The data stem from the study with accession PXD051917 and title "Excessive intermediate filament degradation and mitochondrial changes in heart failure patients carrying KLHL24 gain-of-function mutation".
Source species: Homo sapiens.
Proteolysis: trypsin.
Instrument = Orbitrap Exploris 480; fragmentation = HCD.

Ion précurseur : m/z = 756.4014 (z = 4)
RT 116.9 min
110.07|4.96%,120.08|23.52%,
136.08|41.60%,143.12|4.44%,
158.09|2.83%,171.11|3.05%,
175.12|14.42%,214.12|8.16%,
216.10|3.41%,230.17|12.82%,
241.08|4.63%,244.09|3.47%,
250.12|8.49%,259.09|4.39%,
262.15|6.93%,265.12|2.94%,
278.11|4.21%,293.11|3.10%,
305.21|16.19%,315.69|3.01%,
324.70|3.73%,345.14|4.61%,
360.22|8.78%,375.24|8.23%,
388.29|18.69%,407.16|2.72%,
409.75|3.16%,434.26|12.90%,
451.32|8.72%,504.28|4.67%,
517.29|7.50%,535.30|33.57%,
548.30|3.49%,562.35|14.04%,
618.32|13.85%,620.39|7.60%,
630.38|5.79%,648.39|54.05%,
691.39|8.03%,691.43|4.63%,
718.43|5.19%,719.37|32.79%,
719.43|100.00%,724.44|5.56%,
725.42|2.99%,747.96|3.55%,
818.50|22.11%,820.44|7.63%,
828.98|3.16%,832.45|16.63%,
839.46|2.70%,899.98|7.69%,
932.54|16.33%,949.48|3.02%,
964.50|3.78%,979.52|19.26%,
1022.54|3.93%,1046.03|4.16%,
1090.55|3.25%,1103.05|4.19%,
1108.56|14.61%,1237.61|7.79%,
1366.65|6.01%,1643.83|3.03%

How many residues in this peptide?
The peptide has 20 residues.

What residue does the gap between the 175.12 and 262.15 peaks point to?
The gap equals 87.03 and corresponds to serine (S), which has a residue mass of 87.03.

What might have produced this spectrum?
[TMTpro]-ETLAVNYEK[TMTpro]EEEFLTNELSR (confidence 99%)

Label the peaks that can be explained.
175.12 -> y1, 262.15 -> y2, 375.24 -> y3, 504.28 -> y4, 618.32 -> y5, 719.37 -> y6, 832.45 -> y7, 979.52 -> y8, 1108.56 -> y9, 1237.61 -> y10, 1366.65 -> y11, 899.98 -> y12++, 964.50 -> y13++, 1046.03 -> y14++, 1103.05 -> y15++, 434.26 -> b1, 535.30 -> b2, 648.39 -> b3, 719.43 -> b4, 818.50 -> b5, 932.54 -> b6, 828.98 -> b9++, 1022.54 -> b12++, 158.09 -> y1-NH3, 1090.55 -> y9-H2O, 517.29 -> b2-H2O, 630.38 -> b3-H2O, 620.39 -> a3, 691.43 -> a4, 143.12 -> internal AV-CO, 171.11 -> internal AV, 214.12 -> internal VN, 216.10 -> internal TN, 241.08 -> internal EE-H2O, 244.09 -> internal NE, 250.12 -> internal NY-CO, 259.09 -> internal EE, 265.12 -> internal YE-CO, 278.11 -> internal NY, 293.11 -> internal YE, 345.14 -> internal TNE, 407.16 -> internal NYE, 562.35 -> internal EK[TMTpro], 691.39 -> internal EK[TMTpro]E, 725.42 -> internal YEK[TMTpro], 820.44 -> internal EK[TMTpro]EE, 839.46 -> internal NYEK[TMTpro], 120.08 -> Imm-F, 136.08 -> Imm-Y, 305.21 -> tag ion

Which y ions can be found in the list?
y1, y2, y3, y4, y5, y6, y7, y8, y9, y10, y11, y12, y13, y14 and y15.

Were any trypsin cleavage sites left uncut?
Cleavage did not occur after K9; the total is 1.

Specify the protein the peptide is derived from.
Coiled-coil domain-containing protein 6 (CCDC6, Q16204), residues 128 to 147.

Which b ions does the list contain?
b1, b2, b3, b4, b5, b6, b9 and b12.